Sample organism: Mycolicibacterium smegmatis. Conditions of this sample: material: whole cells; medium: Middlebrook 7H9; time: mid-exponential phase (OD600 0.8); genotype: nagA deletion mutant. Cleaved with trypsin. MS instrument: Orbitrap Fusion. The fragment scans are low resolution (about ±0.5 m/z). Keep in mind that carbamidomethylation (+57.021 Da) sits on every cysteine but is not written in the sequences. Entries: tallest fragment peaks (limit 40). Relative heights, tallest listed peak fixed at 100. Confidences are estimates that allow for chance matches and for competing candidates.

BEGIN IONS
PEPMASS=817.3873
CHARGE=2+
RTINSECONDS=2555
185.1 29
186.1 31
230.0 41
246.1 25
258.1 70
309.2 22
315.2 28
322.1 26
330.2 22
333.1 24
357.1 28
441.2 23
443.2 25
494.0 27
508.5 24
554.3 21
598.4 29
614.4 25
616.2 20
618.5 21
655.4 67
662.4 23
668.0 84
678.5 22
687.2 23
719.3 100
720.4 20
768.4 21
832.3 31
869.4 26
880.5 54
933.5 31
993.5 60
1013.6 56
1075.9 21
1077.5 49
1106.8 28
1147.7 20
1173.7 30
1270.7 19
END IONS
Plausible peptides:
  ADLPCGSTIGPM[+15.9949]TAAR (99%)
Chemical formula: C66H112N20O24S2; Intensity explained: 29%; Backbone bonds with an ion: 8 of 15; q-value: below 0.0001; Protein's organism: Mycolicibacterium smegmatis; Neutral mass: 1632.760 Da
Peaks accounted for: y(2) = 246.1 | b(6) = 614.4 | y(6) = 662.4 | y(13)(2+) = 668.0 | y(7) = 719.3 | y(7) isotope = 720.4 | y(8) = 832.3 | y(9) = 933.5 | y(11) = 1077.5